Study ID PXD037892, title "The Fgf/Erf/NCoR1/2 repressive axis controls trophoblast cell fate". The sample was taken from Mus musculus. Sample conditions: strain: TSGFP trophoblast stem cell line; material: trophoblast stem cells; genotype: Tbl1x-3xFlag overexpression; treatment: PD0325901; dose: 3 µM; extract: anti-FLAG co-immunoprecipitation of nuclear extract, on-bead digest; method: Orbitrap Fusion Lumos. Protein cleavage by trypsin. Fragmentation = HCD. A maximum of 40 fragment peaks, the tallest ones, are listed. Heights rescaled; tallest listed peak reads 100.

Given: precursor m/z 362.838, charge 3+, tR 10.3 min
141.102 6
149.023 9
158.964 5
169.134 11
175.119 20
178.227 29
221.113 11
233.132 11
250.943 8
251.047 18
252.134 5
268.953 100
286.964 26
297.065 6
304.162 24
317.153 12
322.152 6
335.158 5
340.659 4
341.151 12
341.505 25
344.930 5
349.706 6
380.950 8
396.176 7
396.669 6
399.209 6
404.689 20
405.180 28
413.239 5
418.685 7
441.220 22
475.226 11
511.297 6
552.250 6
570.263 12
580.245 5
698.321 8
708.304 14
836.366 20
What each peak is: y1 175.119; y2 304.162; y3 441.220; y3²⁺ 221.113; y4 570.263; y5 698.321; y4-H2O 552.250; y5-H2O²⁺ 340.659; y5-NH3²⁺ 341.151; y6-H2O²⁺ 404.689; y6-NH3²⁺ 405.180; a2 233.132; parent-CH4SO³⁺ 341.505
Best hit: M(ox)IQQEHER (confident)
Molecular formula: C43H71N15O16S; Theoretical neutral mass: 1085.4924 Da; Matched intensity: 36%; Bonds covered: 5 of 7; Species: Mus musculus; Observed mass: 1085.492 Da; Residues the ladder does not order: M1-Q3